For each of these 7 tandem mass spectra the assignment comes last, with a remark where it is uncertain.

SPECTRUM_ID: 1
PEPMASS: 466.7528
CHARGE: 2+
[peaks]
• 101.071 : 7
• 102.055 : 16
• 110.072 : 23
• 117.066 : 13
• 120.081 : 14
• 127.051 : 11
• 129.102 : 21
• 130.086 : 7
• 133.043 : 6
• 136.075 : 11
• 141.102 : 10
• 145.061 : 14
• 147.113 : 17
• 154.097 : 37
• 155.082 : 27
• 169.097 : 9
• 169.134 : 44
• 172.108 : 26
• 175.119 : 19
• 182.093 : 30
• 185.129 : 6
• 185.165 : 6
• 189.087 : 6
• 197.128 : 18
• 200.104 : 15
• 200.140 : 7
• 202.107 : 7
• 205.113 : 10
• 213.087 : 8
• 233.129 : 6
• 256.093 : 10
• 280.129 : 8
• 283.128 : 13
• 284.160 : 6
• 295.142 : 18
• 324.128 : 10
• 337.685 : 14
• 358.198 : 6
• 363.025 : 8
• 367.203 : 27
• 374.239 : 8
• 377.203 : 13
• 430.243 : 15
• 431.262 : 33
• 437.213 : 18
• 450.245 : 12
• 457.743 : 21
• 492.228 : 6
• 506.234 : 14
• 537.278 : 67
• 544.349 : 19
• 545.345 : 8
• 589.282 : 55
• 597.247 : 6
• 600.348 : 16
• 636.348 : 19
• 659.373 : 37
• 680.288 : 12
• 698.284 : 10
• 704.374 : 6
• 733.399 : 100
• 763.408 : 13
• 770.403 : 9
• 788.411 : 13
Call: no reliable match

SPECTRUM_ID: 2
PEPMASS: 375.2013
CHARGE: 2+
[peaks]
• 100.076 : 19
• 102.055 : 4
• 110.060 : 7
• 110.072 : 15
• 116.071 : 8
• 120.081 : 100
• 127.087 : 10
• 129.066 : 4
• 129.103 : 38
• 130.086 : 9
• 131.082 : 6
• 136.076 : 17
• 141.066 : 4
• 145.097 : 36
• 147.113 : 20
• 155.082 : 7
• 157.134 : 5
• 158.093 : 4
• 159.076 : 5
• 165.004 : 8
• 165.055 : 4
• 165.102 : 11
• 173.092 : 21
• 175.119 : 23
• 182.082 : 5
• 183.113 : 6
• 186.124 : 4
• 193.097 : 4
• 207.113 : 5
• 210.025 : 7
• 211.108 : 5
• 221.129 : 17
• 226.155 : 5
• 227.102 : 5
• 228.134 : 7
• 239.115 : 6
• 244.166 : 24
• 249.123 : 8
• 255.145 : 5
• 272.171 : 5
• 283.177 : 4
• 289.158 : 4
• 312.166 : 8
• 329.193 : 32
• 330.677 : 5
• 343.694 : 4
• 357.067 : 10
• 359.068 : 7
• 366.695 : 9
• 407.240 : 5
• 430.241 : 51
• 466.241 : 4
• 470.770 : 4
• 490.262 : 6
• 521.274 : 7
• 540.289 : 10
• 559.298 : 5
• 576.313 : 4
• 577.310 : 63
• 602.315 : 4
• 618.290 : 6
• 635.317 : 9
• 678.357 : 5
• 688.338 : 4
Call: ATFTGPR
Estimated confidence: highly likely, 95%
Precursor mass error: +1.7 ppm
Protein's organism: Burkholderia thailandensis
Peaks accounted for:
m/z 120.081: F immonium
m/z 131.082: internal-TG-CO
m/z 141.066: internal-TG-H2O
m/z 145.097: a(2)
m/z 155.082: b(2)-H2O
m/z 158.093: y(1)-NH3
m/z 159.076: internal-TG
m/z 173.092: b(2)
m/z 175.119: y(1)
m/z 207.113: y(4)-NH3^2+
m/z 221.129: internal-TF-CO
m/z 249.123: internal-TF
m/z 255.145: y(2)-NH3
m/z 272.171: y(2)
m/z 289.158: y(5)^2+
m/z 312.166: y(3)-NH3
m/z 329.193: y(3)
m/z 330.677: y(6)-H2O^2+
m/z 430.241: y(4)
m/z 559.298: y(5)-H2O
m/z 577.310: y(5)
m/z 678.357: y(6)

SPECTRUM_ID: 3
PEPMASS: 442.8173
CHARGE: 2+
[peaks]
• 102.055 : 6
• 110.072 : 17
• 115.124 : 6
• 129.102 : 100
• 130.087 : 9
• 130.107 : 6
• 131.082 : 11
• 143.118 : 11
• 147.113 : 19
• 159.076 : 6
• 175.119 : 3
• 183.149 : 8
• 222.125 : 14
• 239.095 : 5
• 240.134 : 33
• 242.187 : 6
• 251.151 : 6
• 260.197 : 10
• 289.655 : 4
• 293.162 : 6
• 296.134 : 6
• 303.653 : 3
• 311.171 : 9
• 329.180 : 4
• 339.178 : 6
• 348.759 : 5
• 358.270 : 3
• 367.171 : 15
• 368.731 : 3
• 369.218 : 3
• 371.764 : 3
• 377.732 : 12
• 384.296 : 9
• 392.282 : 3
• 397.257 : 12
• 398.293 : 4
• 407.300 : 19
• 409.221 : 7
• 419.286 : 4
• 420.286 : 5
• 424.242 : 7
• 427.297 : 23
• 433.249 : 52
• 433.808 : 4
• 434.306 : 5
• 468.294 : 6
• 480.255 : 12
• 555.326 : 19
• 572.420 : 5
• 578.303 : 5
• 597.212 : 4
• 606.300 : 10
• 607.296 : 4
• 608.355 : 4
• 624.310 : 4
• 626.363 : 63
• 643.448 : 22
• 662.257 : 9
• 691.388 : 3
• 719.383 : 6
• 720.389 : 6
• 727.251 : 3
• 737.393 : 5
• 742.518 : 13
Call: no reliable match

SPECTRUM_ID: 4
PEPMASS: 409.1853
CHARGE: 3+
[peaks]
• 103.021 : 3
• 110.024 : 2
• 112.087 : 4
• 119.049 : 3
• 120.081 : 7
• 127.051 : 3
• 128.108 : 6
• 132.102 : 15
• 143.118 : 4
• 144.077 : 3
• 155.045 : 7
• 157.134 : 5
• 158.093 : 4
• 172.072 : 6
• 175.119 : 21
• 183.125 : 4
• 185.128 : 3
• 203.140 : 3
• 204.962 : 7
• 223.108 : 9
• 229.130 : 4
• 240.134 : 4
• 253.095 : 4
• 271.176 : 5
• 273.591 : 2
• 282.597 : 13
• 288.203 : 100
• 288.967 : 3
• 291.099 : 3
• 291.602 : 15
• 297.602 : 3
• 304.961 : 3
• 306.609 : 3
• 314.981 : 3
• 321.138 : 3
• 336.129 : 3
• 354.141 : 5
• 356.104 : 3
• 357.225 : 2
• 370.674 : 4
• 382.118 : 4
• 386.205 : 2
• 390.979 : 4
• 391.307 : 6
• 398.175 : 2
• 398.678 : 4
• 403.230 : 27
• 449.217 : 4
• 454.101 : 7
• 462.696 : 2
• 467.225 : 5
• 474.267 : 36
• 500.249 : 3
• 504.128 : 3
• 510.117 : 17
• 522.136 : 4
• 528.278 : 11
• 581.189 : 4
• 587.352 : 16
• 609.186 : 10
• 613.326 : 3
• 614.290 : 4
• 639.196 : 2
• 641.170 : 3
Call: no confident match

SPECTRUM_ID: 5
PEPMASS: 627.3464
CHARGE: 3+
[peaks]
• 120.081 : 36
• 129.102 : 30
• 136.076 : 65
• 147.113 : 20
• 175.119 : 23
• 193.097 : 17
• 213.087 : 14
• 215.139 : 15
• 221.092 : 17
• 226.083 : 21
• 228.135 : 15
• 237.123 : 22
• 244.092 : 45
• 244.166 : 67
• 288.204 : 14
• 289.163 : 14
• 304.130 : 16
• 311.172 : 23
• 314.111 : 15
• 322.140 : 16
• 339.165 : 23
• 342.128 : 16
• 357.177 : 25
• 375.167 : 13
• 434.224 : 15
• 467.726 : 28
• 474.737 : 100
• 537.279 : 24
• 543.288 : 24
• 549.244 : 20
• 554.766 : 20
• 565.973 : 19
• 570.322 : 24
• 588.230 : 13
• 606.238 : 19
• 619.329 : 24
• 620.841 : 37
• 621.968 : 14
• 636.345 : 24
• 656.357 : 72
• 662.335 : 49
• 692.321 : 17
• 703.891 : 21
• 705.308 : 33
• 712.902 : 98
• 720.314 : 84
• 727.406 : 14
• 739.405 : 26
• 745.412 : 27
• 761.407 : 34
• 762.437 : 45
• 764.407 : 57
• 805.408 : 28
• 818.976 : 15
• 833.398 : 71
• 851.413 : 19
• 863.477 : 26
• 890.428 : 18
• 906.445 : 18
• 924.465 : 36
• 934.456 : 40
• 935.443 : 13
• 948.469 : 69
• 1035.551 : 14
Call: ENIVLATGGGAILRPENR
Estimated confidence: highly likely, 90%
Precursor mass error: -5.4 ppm
Protein's organism: Burkholderia thailandensis
Peaks accounted for:
m/z 175.119: y(1)
m/z 226.083: b(2)-H2O
m/z 244.092: b(2)
m/z 289.163: y(2)
m/z 339.165: b(3)-H2O
m/z 357.177: b(3)
m/z 570.322: y(11)^2+
m/z 620.841: y(12)^2+
m/z 656.357: y(13)^2+
m/z 703.891: y(14)-H2O^2+
m/z 712.902: y(14)^2+
m/z 762.437: y(15)^2+
m/z 818.976: y(16)^2+

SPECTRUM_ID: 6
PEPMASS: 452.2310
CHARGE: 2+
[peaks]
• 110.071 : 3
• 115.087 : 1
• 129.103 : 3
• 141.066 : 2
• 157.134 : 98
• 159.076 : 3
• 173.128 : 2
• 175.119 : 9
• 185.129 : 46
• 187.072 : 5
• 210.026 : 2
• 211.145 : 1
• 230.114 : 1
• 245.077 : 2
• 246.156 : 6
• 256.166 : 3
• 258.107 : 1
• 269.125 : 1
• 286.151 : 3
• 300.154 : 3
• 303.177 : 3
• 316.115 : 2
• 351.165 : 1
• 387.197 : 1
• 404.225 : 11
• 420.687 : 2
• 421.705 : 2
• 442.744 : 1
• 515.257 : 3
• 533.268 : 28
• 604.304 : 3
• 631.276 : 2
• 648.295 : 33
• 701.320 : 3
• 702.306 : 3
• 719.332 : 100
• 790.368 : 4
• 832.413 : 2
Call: ALADETQR
Estimated confidence: almost certain, 98%
Precursor mass error: +1.9 ppm
Protein's organism: Burkholderia thailandensis
Peaks accounted for:
m/z 157.134: a(2)
m/z 159.076: internal-AD-CO
m/z 175.119: y(1)
m/z 185.129: b(2)
m/z 187.072: internal-AD
m/z 230.114: internal-TQ
m/z 245.077: internal-DE
m/z 256.166: b(3)
m/z 286.151: y(2)-NH3
m/z 300.154: internal-LAD
m/z 303.177: y(2)
m/z 316.115: internal-ADE
m/z 351.165: y(6)-H2O^2+
m/z 387.197: y(3)-NH3
m/z 404.225: y(3)
m/z 515.257: y(4)-H2O
m/z 533.268: y(4)
m/z 648.295: y(5)
m/z 701.320: y(6)-H2O
m/z 702.306: y(6)-NH3
m/z 719.332: y(6)
m/z 832.413: y(7)

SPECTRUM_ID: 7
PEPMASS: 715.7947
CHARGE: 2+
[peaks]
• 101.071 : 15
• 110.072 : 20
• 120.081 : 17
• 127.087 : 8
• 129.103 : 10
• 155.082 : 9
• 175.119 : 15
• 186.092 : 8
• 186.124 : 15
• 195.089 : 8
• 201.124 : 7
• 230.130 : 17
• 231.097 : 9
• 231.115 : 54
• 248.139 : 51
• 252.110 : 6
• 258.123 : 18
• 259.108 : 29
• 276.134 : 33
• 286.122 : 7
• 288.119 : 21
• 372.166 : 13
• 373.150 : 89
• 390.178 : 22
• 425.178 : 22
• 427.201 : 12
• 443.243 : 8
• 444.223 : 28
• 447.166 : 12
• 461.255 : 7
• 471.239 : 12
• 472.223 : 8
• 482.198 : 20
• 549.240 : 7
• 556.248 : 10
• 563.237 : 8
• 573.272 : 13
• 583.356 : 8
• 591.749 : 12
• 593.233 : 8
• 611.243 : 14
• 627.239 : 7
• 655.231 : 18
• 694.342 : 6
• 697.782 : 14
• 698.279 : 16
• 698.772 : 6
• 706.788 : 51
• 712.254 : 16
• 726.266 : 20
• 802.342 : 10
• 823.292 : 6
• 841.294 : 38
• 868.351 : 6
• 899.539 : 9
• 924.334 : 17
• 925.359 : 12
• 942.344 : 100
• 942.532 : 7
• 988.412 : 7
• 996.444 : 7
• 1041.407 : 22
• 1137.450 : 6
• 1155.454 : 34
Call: no confident match

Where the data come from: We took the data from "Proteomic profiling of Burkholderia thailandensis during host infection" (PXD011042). The study covers Homo sapiens and Burkholderia thailandensis. Click reaction with biotin-alkyne and streptavidin enrichment; short SDS-PAGE lane cut into 10 bands, in-gel trypsin digestion; nanoLC C18 coupled to Q Exactive, data-dependent top-15, label-free spectral counting. Proteins were proteolysed with trypsin. MS/MS acquired on Q Exactive.